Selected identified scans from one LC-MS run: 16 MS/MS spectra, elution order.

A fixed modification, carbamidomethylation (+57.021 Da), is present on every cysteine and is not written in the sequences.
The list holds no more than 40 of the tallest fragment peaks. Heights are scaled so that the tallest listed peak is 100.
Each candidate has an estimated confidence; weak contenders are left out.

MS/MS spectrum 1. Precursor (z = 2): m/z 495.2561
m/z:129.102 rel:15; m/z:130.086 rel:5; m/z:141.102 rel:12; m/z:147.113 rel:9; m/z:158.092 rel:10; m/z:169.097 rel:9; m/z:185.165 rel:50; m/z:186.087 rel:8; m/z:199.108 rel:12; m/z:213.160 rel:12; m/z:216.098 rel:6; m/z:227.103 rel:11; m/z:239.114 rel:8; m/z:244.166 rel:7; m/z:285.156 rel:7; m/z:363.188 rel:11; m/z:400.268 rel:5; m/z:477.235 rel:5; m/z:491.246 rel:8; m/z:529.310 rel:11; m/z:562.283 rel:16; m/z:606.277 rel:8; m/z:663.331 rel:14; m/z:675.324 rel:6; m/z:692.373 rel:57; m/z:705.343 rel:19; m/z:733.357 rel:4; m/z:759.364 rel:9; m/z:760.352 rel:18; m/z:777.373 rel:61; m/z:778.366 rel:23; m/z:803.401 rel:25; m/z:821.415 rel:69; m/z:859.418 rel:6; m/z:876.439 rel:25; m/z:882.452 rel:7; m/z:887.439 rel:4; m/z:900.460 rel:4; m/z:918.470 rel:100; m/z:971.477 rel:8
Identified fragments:
ion	m/z
y1	147.113
y2	244.166
y3	400.268
y4	529.310
y5	692.373
y6	821.415
y7	918.470
b2	169.097
y1-18	129.102
y1-17	130.086
y6-18	803.401
y7-18	900.460
a2	141.102
int(PE-28)	199.108
int(PE)	227.103
First choice: APEYERPK
Confidence in the match: near certain, 99%
Close rivals: n/a
Likely co-fragmented peptide: IVNTAQTDK [z=2] - b2 213.160, y3 363.188, y4 491.246, y5 562.283, y6 663.331, y7 777.373, y8 876.439

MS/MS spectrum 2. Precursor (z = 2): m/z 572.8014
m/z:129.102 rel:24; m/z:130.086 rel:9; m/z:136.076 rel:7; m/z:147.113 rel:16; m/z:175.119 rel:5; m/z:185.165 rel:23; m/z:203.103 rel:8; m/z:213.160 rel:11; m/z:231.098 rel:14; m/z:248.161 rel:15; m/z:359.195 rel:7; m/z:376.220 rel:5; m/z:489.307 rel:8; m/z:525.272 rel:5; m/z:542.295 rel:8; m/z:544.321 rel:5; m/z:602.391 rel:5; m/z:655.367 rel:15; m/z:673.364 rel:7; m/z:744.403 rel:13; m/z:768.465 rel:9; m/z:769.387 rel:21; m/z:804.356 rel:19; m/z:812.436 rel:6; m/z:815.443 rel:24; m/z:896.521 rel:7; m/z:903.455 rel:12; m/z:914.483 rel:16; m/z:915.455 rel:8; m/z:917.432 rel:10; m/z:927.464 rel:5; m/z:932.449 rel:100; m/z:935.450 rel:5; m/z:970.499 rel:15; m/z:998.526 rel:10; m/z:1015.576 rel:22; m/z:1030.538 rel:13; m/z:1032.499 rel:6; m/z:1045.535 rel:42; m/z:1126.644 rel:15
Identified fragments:
ion	m/z
y1	175.119
y5	544.321
y6	673.364
y7	744.403
y8	815.443
b2	231.098
a2	203.103
First choice: TEVAAEIGAQR
Confidence in the match: near certain, 99%
Close rivals: n/a
Likely co-fragmented peptide: KGENILLQTK [z=2] - y1 147.113, y2 248.161, y3 376.220, y4 489.307, b5 542.295, y5 602.391, b7 768.465, b8 896.521, y9 1015.576

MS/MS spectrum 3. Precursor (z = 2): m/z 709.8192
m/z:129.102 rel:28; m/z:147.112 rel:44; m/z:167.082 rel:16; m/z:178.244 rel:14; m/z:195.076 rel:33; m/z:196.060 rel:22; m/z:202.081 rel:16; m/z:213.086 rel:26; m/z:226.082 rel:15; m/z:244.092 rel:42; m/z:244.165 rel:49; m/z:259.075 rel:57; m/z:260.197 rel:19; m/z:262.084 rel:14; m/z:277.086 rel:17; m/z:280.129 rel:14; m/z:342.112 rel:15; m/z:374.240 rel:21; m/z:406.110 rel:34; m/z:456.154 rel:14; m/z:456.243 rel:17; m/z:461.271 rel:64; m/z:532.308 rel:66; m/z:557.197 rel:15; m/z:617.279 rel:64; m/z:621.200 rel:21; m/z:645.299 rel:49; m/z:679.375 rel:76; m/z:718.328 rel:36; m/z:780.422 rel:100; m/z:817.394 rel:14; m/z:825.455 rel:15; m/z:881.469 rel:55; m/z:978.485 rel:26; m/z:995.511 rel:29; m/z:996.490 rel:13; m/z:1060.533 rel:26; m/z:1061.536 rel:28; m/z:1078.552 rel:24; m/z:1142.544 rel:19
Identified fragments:
ion	m/z
y1	147.112
y2	260.197
y3	374.240
y4	461.271
y5	532.308
y6	679.375
y7	780.422
y8	881.469
y9	995.511
y10	1142.544
y11^2	645.299
b2	277.086
y1-18	129.102
y9-17	978.485
y10-64	1078.552
b2-64	213.086
b2-18	259.075
b3-18	406.110
b5-18	621.200
int(SN)	202.081
int(M[Oxidation]N)	262.084
First choice: EM[Oxidation]M[Oxidation]NTTFASNIK
Confidence in the match: near certain, 99%
Close rivals: n/a

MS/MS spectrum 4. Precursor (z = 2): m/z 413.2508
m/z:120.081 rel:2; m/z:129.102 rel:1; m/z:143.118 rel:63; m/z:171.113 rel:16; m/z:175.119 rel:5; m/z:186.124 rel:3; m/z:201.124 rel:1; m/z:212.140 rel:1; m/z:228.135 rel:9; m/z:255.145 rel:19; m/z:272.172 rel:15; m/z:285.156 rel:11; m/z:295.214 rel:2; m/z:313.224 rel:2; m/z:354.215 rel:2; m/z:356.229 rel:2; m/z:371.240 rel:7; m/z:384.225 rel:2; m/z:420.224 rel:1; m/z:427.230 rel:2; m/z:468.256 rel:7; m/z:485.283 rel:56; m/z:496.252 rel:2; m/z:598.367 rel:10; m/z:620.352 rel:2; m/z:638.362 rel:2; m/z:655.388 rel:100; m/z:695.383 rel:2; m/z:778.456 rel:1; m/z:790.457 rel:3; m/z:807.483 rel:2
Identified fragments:
ion	m/z
y1	175.119
y2	272.172
y3	371.240
y4	485.283
y5	598.367
y6	655.388
b2	171.113
b3	228.135
y2-17	255.145
y3-17	354.215
y4-17	468.256
y6-17	638.362
a2	143.118
int(GIN)	285.156
int(GINV)	384.225
First choice: GLGINVPR
Confidence in the match: near certain, 99%
Close rivals: n/a

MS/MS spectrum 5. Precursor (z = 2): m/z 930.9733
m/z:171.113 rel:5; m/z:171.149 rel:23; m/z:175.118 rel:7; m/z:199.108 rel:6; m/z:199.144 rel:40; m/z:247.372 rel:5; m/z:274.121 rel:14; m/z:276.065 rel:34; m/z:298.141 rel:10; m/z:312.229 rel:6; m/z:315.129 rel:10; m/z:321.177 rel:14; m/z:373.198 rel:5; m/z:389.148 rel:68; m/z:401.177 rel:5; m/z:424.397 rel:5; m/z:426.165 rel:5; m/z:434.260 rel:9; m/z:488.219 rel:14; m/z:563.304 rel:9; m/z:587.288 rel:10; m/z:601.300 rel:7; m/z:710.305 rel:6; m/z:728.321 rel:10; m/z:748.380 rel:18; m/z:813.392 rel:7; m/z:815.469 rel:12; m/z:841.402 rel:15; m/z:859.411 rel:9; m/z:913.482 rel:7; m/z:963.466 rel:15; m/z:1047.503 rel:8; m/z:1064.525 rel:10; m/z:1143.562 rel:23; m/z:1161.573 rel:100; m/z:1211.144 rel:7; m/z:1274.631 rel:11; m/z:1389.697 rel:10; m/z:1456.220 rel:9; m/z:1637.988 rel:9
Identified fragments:
ion	m/z
y3	321.177
y4	434.260
y5	563.304
y7	748.380
y9	963.466
y10	1064.525
y11	1161.573
y13	1389.697
b2	199.144
b3	312.229
b5	587.288
y8-17	859.411
y10-17	1047.503
y11-18	1143.562
a2	171.149
int(PT-28)	171.113
int(PT)	199.108
int(IC)	274.121
int(CD)	276.065
int(GQE)	315.129
int(ICD)	389.148
int(SQGQ)	401.177
int(VICD)	488.219
First choice: VVICDLPTSQGQELSSK
Confidence in the match: near certain, 99%
Close rivals: n/a

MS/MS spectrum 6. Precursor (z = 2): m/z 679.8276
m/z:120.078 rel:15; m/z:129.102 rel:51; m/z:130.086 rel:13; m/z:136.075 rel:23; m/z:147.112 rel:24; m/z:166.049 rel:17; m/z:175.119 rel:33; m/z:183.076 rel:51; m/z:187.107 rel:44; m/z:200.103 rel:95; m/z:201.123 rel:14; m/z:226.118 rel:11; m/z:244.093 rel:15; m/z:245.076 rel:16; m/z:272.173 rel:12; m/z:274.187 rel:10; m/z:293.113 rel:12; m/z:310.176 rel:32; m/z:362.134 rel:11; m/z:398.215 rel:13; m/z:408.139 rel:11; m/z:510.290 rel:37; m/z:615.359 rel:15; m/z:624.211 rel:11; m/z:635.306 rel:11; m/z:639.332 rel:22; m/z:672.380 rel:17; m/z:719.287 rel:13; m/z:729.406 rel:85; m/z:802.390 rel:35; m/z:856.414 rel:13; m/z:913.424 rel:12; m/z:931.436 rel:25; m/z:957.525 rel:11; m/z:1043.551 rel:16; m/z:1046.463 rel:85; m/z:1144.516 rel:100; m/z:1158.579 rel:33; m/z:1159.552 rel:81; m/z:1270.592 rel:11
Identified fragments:
ion	m/z
y1	147.112
y2	310.176
y4	510.290
y5	639.332
y6	802.390
y7	931.436
y8	1046.463
y9	1159.552
b2	200.103
y1-18	129.102
y1-17	130.086
y7-18	913.424
y10-17	1270.592
y10-18^2	635.306
b2-17	183.076
int(SL)	201.123
int(DE)	245.076
int(EY)	293.113
int(DEY)	408.139
Y immonium	136.075
First choice: AQIDEYESLYK
Confidence in the match: near certain, 99%
Close rivals: n/a

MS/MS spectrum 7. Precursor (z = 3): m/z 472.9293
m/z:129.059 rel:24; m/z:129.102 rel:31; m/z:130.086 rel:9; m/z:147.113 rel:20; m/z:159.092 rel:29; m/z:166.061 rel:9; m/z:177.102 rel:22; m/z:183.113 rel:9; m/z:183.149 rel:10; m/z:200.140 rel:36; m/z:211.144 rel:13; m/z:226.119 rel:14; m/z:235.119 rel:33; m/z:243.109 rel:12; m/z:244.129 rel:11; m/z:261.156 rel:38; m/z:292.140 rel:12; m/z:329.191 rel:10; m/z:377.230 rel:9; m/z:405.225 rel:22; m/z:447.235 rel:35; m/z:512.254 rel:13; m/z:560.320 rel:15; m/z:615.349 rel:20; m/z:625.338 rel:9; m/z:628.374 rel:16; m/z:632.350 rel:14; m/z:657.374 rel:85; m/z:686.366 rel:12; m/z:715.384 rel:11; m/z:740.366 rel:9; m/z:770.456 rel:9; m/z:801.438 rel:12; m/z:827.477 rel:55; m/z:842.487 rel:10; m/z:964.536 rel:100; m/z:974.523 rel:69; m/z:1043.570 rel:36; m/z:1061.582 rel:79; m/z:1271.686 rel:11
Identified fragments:
ion	m/z
y1	147.113
y2	261.156
y3	447.235
y4	560.320
y5	657.374
y5^2	329.191
y6	770.456
y7	827.477
y8	964.536
y9	1061.582
b3	243.109
y1-18	129.102
y1-17	130.086
y2-17	244.129
y11-17	1271.686
int(LP-28)	183.149
int(LP)	211.144
int(PH)	235.119
int(PHG)	292.140
int(LPHG)	405.225
W immonium	159.092
First choice: GANLPHGLPLWNK
Confidence in the match: near certain, 99%
Close rivals: n/a

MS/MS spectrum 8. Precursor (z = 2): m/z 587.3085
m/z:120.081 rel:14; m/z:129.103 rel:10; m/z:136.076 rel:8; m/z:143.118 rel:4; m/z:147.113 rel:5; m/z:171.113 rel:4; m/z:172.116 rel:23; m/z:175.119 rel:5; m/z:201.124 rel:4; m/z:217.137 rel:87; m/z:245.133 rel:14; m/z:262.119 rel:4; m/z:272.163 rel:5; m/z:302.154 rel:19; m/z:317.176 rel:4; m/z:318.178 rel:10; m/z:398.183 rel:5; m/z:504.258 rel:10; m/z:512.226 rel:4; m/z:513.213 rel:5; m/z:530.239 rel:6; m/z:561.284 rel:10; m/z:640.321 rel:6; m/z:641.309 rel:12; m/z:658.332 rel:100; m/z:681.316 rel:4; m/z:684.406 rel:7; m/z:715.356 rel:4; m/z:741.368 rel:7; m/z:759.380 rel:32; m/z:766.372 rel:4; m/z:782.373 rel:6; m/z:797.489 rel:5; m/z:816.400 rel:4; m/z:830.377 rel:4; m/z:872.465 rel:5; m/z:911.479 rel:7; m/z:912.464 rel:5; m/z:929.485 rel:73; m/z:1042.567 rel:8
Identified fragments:
ion	m/z
y1	147.113
y3	318.178
y4	504.258
y5	561.284
y6	658.332
y7	759.380
y8	872.465
y9	929.485
y10	1042.567
b2	245.133
b3	302.154
y1-18	129.103
y6-17	641.309
y7-18	741.368
y9-18	911.479
y9-17	912.464
a2	217.137
int(IG-28)	143.118
int(IG)	171.113
int(GLT)	272.163
int(PGWG)	398.183
int(PGWGN)	512.226
First choice: MIGLTPGWGNK
Confidence in the match: near certain, 99%
Close rivals: n/a

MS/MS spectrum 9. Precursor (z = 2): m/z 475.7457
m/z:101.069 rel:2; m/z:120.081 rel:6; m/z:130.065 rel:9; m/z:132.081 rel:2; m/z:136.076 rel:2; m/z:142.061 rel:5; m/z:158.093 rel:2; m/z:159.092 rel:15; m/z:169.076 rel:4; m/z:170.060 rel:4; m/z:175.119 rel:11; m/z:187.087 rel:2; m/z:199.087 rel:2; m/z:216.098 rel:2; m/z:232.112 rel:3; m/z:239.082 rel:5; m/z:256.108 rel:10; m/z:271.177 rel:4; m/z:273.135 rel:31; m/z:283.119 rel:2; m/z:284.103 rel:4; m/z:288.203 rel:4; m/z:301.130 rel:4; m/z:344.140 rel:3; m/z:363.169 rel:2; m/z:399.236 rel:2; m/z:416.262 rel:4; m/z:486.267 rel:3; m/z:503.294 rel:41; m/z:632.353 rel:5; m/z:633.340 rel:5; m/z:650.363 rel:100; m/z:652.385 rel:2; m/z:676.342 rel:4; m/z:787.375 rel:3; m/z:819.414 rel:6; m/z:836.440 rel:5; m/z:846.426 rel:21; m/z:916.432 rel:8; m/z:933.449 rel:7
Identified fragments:
ion	m/z
y1	175.119
y2	288.203
y3	416.262
y4	503.294
y5	650.363
y6	836.440
b2	301.130
y1-17	158.093
y2-17	271.177
y3-17	399.236
y4-17	486.267
y5-18	632.353
y5-17	633.340
y6-17	819.414
b2-18	283.119
b2-17	284.103
a2	273.135
int(SQ)	216.098
int(FSQ)	363.169
F immonium	120.081
W immonium	159.092
First choice: NWFSQLR
Confidence in the match: near certain, 99%
Close rivals: n/a

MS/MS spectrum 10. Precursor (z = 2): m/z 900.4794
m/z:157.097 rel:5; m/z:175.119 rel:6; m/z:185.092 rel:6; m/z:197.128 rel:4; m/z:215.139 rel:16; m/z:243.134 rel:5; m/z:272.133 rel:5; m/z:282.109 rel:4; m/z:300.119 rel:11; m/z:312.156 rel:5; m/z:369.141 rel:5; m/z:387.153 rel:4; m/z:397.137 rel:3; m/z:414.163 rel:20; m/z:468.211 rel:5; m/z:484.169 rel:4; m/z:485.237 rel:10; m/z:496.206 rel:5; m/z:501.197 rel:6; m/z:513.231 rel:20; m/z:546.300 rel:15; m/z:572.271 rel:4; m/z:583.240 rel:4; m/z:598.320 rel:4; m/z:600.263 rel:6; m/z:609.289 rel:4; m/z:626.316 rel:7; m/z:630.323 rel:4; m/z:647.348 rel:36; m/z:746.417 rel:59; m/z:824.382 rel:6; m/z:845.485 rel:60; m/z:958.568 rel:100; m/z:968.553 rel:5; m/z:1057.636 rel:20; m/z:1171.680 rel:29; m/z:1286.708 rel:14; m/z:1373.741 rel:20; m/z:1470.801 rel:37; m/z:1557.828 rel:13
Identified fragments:
ion	m/z
y1	175.119
y5	546.300
y6	647.348
y7	746.417
y8	845.485
y9	958.568
y10	1057.636
y11	1171.680
y12	1286.708
y13	1373.741
y14	1470.801
y15	1557.828
b2	243.134
y2-17	272.133
y6-17	630.323
b3-18	312.156
b8-18	824.382
a2	215.139
int(SP-28)	157.097
int(SP)	185.092
int(PSD-18)	282.109
int(PSD)	300.119
int(SPSD)	387.153
int(PSDN)	414.163
int(PSDNV)	513.231
int(PSDNVL)	626.316
First choice: EISPSDNVLVVTGSINR
Confidence in the match: near certain, 99%
Close rivals: n/a

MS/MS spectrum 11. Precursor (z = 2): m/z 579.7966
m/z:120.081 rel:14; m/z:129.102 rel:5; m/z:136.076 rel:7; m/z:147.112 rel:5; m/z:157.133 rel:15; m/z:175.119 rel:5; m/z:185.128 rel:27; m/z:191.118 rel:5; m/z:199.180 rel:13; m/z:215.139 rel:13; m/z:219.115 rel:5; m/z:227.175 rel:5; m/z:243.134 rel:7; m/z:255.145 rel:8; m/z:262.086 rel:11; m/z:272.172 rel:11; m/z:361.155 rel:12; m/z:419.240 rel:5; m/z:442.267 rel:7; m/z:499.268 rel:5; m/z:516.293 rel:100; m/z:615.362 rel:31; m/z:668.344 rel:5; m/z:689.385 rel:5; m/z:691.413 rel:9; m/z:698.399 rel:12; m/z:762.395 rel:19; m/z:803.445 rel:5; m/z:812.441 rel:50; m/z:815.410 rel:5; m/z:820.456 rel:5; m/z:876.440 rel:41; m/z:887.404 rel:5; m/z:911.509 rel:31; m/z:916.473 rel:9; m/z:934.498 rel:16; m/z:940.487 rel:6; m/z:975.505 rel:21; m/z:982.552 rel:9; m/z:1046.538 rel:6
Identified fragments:
ion	m/z
y1	147.112
y5	668.344
y6	815.410
y7	916.473
b2	243.134
y1-18	129.102
a2	215.139
F immonium	120.081
First choice: LETFCFTIK
Confidence in the match: very likely, 90%
Close rivals: n/a

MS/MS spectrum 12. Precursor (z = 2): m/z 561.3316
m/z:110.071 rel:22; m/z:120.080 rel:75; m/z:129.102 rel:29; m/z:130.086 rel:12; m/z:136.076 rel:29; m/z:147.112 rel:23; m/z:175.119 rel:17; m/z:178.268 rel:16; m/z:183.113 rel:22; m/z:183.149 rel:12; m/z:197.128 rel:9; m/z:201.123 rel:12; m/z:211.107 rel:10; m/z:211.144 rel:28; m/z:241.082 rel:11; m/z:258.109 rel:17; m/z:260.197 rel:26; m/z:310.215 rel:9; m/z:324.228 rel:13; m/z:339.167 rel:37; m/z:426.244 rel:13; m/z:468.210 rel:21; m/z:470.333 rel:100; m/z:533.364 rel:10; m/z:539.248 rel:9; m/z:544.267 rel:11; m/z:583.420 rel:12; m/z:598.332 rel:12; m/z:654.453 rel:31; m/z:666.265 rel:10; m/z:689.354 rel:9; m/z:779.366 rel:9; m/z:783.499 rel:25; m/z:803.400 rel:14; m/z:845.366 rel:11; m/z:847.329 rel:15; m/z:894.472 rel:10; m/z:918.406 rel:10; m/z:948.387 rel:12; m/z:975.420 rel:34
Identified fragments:
ion	m/z
y1	147.112
y2	260.197
y4	470.333
y5	583.420
y6	654.453
y7	783.499
b2	211.107
b3	339.167
b4	468.210
b5	539.248
y1-18	129.102
y1-17	130.086
a2	183.113
int(IP-28)	183.149
int(IP)	211.144
int(QE)	258.109
int(IPI)	324.228
First choice: [Gln->pyro-Glu]-QVQEAIPIIK
Confidence in the match: near certain, 99%
Close rivals: n/a

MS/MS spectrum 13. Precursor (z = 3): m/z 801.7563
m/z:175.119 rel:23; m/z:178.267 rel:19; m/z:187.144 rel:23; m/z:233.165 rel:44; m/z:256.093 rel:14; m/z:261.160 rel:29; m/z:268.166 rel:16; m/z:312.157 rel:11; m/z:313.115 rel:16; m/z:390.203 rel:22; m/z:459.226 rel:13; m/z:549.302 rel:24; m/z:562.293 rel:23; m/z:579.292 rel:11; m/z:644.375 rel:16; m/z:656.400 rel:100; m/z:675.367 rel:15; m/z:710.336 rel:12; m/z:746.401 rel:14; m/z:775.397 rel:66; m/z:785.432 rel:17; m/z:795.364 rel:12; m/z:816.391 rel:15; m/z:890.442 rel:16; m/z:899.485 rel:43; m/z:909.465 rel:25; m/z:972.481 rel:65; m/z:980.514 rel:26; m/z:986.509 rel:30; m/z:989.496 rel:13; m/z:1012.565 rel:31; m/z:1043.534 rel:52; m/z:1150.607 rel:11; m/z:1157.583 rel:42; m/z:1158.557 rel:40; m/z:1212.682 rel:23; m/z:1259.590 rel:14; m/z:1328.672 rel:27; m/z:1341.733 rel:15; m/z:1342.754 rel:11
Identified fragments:
ion	m/z
y3	390.203
y5	562.293
y6	675.367
y7	746.401
y8	909.465
y9	980.514
y11	1150.607
First choice: LQNNLIATEGAQGLAYALTANEK
Confidence in the match: very likely, 90%
Close rivals: n/a
Likely co-fragmented peptide: LFESLINEPGLLEK [z=2] - b2 261.160, y6 656.400, y8 899.485, y9 1012.565, b9 1043.534, y11 1212.682, y12 1341.733

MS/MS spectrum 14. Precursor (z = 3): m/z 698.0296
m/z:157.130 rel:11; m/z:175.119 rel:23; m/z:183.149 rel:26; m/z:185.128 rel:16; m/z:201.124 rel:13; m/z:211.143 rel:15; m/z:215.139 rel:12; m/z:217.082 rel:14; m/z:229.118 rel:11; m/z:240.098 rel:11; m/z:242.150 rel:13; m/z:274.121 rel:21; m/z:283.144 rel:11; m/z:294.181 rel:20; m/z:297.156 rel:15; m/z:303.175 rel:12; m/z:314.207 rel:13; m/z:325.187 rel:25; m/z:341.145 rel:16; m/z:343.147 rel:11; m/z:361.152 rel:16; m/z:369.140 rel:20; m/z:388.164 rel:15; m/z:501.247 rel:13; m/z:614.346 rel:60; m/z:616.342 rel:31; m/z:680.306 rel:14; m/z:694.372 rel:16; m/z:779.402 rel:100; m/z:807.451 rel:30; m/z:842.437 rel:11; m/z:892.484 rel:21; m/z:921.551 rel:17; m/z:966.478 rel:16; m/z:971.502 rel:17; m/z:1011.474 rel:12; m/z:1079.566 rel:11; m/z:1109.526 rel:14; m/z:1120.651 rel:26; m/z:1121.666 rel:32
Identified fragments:
ion	m/z
y1	175.119
y2	303.175
y5	616.342
y6	779.402
y7	892.484
b3	388.164
b4	501.247
First choice: LNCILLTDEQIYALEQR
Confidence in the match: very likely, 90%
Close rivals: n/a

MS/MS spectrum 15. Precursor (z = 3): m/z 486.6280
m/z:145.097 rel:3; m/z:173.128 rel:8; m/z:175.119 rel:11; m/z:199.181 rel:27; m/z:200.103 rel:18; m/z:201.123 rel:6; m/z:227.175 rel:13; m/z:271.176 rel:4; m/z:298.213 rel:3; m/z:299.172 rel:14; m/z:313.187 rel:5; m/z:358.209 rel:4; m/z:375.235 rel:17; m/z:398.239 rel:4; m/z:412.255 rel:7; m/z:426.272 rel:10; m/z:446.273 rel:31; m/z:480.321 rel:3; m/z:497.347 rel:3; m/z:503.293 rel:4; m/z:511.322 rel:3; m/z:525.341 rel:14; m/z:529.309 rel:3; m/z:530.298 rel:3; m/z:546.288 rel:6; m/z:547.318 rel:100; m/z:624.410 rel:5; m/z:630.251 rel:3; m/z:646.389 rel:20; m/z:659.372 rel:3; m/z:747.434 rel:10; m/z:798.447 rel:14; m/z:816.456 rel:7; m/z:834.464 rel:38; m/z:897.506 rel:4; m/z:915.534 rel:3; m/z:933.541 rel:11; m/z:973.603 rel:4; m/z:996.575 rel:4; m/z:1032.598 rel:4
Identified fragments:
ion	m/z
y1	175.119
y3	375.235
y4	446.273
y5	547.318
y6	646.389
y7	747.434
y8	834.464
y9	933.541
y10	1032.598
b2	227.175
b3	298.213
b4	426.272
b5	525.341
b6	624.410
y2-17	271.176
y3-17	358.209
y5-18	529.309
y5-17	530.298
y8-18	816.456
y9-18	915.534
a2	199.181
a5	497.347
int(TV-28)	173.128
int(AQ)	200.103
int(TV)	201.123
int(AQV)	299.172
int(IAQ)	313.187
int(AQVV)	398.239
int(IAQV)	412.255
First choice: LIAQVVSTVTASLR
Confidence in the match: near certain, 99%
Close rivals: n/a

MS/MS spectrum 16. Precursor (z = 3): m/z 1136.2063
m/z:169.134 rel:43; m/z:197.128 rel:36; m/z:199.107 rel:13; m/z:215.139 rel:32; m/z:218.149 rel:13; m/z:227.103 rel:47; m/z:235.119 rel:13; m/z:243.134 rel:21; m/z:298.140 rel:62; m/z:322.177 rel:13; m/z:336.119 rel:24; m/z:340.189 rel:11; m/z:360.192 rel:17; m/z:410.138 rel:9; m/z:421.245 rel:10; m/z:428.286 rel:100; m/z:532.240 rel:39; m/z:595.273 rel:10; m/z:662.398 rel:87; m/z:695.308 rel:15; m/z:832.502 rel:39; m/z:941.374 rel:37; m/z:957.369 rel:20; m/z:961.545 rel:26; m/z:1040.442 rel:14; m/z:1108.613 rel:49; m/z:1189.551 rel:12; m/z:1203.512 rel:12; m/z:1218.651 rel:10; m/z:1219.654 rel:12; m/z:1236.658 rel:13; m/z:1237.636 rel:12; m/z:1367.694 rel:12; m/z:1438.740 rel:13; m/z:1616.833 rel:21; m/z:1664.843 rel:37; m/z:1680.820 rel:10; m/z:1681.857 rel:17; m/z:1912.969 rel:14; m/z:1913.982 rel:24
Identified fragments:
ion	m/z
y2	218.149
y4	428.286
y6	662.398
y8	832.502
y9	961.545
y10	1108.613
y13	1438.740
y15	1664.843
b2	243.134
b3	340.189
y11-18	1218.651
y11-17	1219.654
b3-18	322.177
b4-18	421.245
a2	215.139
int(PV-28)	169.134
int(PV)	197.128
int(PE-28)	199.107
int(PE)	227.103
int(PH)	235.119
int(PEA)	298.140
int(YGD)	336.119
int(PVY)	360.192
int(PVYGD)	532.240
int(PEAPEA)	595.273
First choice: ELPVYGDYM[Oxidation]DVFPEAPEAMQFEGLPHPLAK
Confidence in the match: very likely, 90%
Close rivals: n/a

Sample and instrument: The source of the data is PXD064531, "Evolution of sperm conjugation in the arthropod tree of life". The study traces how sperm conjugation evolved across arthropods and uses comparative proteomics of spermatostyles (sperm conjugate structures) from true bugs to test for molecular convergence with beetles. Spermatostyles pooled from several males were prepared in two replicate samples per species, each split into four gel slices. The sample: organism: Cuerna striata; material: spermatostyles (pooled from several males); extract: SDS-PAGE gel slice, in-gel tryptic digest; fraction: gel slice 2. Protease used: trypsin. The data come from Orbitrap Fusion Lumos.